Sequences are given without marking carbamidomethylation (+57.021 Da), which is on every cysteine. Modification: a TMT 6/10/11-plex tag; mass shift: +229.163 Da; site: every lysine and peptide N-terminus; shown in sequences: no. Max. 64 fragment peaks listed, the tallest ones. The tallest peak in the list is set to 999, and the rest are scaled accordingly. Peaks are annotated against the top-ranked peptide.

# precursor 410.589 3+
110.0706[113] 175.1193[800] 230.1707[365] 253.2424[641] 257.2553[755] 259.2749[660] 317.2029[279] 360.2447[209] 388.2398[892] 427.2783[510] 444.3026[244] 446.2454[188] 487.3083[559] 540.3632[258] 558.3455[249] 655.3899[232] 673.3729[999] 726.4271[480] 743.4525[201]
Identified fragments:
| m/z | ion |
|---|---|
| 175.12 | y1 |
| 230.17 | tag ion |
| 317.20 | b1 |
| 360.24 | a2 |
| 388.24 | b2 |
| 427.28 | y3-NH3 |
| 444.30 | y3 |
| 487.31 | b3 |
| 540.36 | y4-NH3 |
| 558.35 | b4 |
| 655.39 | y5-NH3 |
| 673.37 | b5 |
| 726.43 | y6-NH3 |
| 743.45 | y6 |
Leading candidate: SAVADILRR - 0.99
Modified residues: only the fixed ones
Theoretical neutral mass: 1228.7455 Da
Bonds covered: 7 of 8
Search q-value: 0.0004
Taxon: Mytilus galloprovincialis
Precursor neutral mass: 1228.745 Da
Stretches of unproven order: L7-R8

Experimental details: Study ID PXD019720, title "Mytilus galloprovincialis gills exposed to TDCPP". Sampled organism(s): Mytilus galloprovincialis. Conditions of this sample: run type: fraction series; material: gills; mixed conditions: control, solvent control (acetone) and TDCPP 10 µg/L at 7 and 28 days; extract: high pH reversed-phase peptide fraction; fraction: fraction 7. The protein sample was treated with trypsin for digestion. Tandem mass spectra were obtained on LTQ Orbitrap Elite.